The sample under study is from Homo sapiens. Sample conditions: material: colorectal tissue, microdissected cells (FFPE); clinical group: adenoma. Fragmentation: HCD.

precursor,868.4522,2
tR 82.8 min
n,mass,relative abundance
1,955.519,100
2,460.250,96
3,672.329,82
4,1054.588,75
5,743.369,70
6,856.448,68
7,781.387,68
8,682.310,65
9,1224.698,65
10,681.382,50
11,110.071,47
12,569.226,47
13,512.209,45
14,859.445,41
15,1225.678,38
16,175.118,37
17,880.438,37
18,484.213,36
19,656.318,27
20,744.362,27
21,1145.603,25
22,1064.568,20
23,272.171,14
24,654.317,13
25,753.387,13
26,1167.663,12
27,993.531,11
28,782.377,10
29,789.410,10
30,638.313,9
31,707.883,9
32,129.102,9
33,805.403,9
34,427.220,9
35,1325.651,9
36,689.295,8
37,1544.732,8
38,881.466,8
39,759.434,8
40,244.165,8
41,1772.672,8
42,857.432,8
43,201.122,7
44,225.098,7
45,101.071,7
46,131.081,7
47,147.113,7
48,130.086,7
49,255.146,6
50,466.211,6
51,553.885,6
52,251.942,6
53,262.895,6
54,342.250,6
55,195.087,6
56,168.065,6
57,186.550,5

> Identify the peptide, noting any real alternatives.
1) SASEHGLVVIAPDTSPR [99%]

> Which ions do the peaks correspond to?
y9	955.519
y4	460.250
y6	672.329
y10	1054.588
y7	743.369
y8	856.448
b8	781.387
b7	682.310
y12	1224.698
y13²⁺	681.382
immonium H	110.071
b6	569.226
b5	512.209
prec-H2O²⁺	859.445
y1	175.118
b9	880.438
a5	484.213
b11	1064.568
y2	272.171
y6-H2O	654.317
a8	753.387
y11	1167.663
b10	993.531
y15²⁺	789.410
a2	131.081
y2-NH3	255.146
internal HG	195.087

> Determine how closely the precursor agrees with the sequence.
Theory gives m/z 868.4523; the error is then -0.1 ppm.

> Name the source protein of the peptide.
S-formylglutathione hydrolase (ESD, P10768), residues 70 to 86.

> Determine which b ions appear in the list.
b5, b6, b7, b8, b9, b10 and b11.

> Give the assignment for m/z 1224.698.
m/z 1224.698 represents y12, namely the last 12 residues (GLVVIAPDTSPR), charge 1+.